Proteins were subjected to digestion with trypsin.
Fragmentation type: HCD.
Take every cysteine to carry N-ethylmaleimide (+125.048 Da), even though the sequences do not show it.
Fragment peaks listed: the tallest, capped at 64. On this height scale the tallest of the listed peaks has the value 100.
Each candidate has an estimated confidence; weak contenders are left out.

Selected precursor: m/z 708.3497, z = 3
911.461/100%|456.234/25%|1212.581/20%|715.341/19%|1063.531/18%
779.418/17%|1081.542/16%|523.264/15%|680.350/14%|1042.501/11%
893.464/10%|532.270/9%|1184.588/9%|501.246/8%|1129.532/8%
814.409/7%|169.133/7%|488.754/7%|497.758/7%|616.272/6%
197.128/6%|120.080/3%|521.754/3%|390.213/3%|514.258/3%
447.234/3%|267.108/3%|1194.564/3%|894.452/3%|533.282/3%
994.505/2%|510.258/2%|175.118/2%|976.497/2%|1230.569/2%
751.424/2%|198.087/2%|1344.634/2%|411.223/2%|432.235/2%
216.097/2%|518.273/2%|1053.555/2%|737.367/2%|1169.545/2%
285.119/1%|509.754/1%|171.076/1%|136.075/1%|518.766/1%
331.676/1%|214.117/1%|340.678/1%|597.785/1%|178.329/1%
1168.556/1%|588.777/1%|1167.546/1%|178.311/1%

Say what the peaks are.
- 175.118: y1 +R
- 501.246: y3 +YY
- 616.272: y4 +D
- 715.341: y5 +V
- 814.409: y6 +V
- 911.461: y7 +P
- 456.234: y7^2+
- 1042.501: y8 +M
- 521.754: y8^2+
- 1129.532: y9 +S
- 1344.634: y11 +NT
- 432.235: b3 +RFQ
- 533.282: b4 +T
- 680.350: b5 +F
- 340.678: b5^2+
- 779.418: b6 +V
- 390.213: b6^2+
- 893.464: b7 +N
- 447.234: b7^2+
- 994.505: b8 +T
- 497.758: b8^2+
- 1081.542: b9 +S
- 1212.581: b10 +M
- 331.676: b5-18^2+
- 976.497: b8-18
- 488.754: b8-18^2+
- 1063.531: b9-18
- 532.270: b9-18^2+
- 1194.564: b10-18
- 597.785: b10-18^2+
- 751.424: a6
- 1184.588: a10
- 169.133: int(PV-28)
- 197.128: int(PV)
- 198.087: int(NT-18)
- 214.117: int(VN)
- 216.097: int(NT)
- 411.223: int(PVVD)
- 120.080: Imm-F
- 136.075: Imm-Y

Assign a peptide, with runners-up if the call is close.
RFQTFVNTSMPVVDYYR
Confidence: 99%

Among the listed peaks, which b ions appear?
b3, b4, b5, b6, b7, b8, b9 and b10.

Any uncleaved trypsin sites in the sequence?
Cleavage was missed after R1, for a total of 1.